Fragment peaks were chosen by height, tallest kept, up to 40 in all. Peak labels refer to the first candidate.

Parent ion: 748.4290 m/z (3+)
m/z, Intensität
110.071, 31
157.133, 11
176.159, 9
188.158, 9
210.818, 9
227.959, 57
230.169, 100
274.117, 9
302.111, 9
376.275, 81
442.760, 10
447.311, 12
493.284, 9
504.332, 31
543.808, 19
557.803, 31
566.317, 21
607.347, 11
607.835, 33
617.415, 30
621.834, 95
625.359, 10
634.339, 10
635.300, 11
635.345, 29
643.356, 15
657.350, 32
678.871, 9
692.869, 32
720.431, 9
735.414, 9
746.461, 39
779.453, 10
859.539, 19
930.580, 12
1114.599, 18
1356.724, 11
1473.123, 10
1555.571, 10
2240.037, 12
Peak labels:
y1 +K[TMT6plex]: 376.28
y2 +Q: 504.33
y3 +L: 617.42
y4 +E: 746.46
y5 +I: 859.54
y6 +A: 930.58
b5(2+): 442.76
b6(2+) +T: 493.28
b7 +E: 1114.60
b7(2+): 557.80
b8(2+) +Q: 621.83
b9(2+) +A: 657.35
b10(2+) +A: 692.87
b3-NH3: 625.36
whole tag: 230.17
Suggested sequence: [TMT6plex]-RQQLETEQAAIELQK[TMT6plex]
Estimated confidence: 0.99
Modifications: a TMT 6/10/11-plex tag on the N-terminus and a TMT 6/10/11-plex tag on K15
Molecular formula: C91[13C]8H169N25[15N]2O31
Explained intensity: 59%
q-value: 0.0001

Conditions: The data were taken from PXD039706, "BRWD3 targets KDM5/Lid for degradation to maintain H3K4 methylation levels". The sample analysed here came from Drosophila melanogaster. 18-24 h embryos lysed in NP40 buffer; anti-HA magnetic bead IP; methanol/chloroform precipitation, trypsin digestion, TMT10plex labelling, pooled; MudPIT (C18/SCX) nanoLC-MS/MS with data-dependent HCD on Orbitrap. Recorded for this sample: material: embryos; time: 18-24 h after egg laying; extract: anti-HA immunoprecipitation; mixed conditions: BRWD3-HA IP and Oregon-R control IP, 3 replicates each. Proteolysis: trypsin. Which instrument and fragmentation? Orbitrap Fusion and HCD.